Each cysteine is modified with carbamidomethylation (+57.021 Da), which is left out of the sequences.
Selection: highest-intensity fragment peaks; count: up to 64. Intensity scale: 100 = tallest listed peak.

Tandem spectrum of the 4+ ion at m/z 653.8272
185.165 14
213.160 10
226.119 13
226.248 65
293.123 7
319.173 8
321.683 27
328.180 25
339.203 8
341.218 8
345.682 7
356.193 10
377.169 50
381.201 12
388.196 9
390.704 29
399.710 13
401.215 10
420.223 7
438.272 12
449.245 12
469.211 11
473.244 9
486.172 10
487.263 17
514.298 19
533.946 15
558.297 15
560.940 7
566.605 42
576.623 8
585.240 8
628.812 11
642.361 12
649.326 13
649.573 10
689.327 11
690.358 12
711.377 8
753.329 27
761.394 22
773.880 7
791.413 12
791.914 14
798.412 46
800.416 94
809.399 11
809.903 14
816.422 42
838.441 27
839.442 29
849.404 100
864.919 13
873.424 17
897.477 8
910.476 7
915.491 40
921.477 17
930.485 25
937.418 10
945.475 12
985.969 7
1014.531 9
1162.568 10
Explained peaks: y3 at 319.173, y4 at 486.172, y5 at 585.240, y5^2+ at 293.123, y7 at 753.329, y7^2+ at 377.169, y9 at 937.418, y9^2+ at 469.211, y16^2+ at 849.404, y16^3+ at 566.605, y19^2+ at 985.969, b4 at 401.215, b5 at 514.298, b6 at 642.361, b6^2+ at 321.683, b8 at 816.422, b9 at 915.491, b16^2+ at 838.441, b18^2+ at 930.485, b20^2+ at 1014.531, y4-H3PO4 at 388.196, y5-H3PO4 at 487.263, y6-H3PO4 at 558.297, y7-H3PO4^2+ at 328.180, y9-H3PO4 at 839.442, y9-H3PO4^2+ at 420.223, y10-H3PO4 at 910.476, y12-H3PO4 at 1162.568, y16-H3PO4^2+ at 800.416, b7-H2O at 711.377, b7-H2O^2+ at 356.193, b8-H2O at 798.412, b8-H2O^2+ at 399.710, b9-H2O at 897.477, b9-H2O^2+ at 449.245, b18-H2O^2+ at 921.477, p-H2O^4+ at 649.326, p-NH3^4+ at 649.573, int. LV-CO at 185.165, int. LV at 213.160, int. PQ at 226.119, int. PQL at 339.203, int. QLV at 341.218, int. VPQL at 438.272, int. PQLVHD at 690.358
What it could be:
1. KANSLQSSVPQLVHDAPSPAVS[+79.9663]GSR	90%
2. KANSLQSSVPQLVHDAPSPAVSGS[+79.9663]R	5%
The fragments leave the site open.
PTMs: phosphorylation on S22
Cleavages seen: 10 of 24
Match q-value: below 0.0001
From protein: Protein EMSY-LIKE 3 (EML3, F4K2F0)
Location: 119-143

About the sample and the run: The sample material stems from Arabidopsis thaliana. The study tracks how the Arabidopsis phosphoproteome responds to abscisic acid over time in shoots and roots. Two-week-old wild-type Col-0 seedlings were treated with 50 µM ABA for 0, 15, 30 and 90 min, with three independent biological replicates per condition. The sample: strain: Col-0; genotype: wild type; material: shoot; treatment: abscisic acid (ABA); dose: 50 µM; time: 90 min; extract: phosphopeptide enrichment (HAMMOC). Protein digestion was performed with trypsin. How were the spectra acquired? On Q Exactive, using HCD.